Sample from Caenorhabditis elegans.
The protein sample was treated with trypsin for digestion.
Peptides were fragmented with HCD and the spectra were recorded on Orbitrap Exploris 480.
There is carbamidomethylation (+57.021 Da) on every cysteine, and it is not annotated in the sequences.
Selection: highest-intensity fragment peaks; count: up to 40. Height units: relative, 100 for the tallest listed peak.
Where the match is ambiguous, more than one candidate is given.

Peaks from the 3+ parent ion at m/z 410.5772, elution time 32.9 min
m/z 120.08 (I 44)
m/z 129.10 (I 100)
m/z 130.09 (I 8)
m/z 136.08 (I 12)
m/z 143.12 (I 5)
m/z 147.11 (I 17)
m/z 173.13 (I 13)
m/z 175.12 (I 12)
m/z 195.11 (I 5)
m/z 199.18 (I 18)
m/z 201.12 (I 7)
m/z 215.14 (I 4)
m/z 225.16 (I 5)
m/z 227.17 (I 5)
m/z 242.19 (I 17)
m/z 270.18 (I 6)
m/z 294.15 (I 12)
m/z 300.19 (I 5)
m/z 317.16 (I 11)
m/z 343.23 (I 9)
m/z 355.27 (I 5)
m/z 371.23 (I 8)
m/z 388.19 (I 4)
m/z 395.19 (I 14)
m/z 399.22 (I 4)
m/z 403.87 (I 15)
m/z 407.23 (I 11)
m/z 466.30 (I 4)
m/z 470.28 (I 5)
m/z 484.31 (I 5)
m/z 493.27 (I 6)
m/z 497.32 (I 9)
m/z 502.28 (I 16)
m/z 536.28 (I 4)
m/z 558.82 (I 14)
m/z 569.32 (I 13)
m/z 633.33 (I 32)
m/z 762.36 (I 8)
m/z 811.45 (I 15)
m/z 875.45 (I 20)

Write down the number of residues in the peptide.
10 residues.

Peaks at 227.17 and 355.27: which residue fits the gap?
Gap: 128.10 | Match: lysine (K) | Residue mass: 128.09

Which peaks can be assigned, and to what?
147.11	y1
294.15	y2
407.23	y3
536.28	y4
633.33	y5
317.16	y5(2+)
762.36	y6
875.45	y7
502.28	y8(2+)
558.82	y9(2+)
227.17	b2
355.27	b3
129.10	y1-H2O
130.09	y1-NH3
343.23	y3-CH4SO
811.45	y7-CH4SO
470.28	y8-CH4SO(2+)
493.27	y8-H2O(2+)
199.18	a2
371.23	int(KLE)
484.31	int(LKLE)

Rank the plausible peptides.
ILKLEPELM[Oxidation]K
Match confidence: firm, 99%
Not ruled out: nothing close

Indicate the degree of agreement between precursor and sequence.
Calculated m/z: 410.5773; error: -0.3 ppm.

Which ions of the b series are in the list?
b2 and b3.

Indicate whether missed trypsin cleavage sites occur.
The sequence shows 1: after K3.

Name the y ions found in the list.
y1, y2, y3, y4, y5, y6, y7, y8 and y9.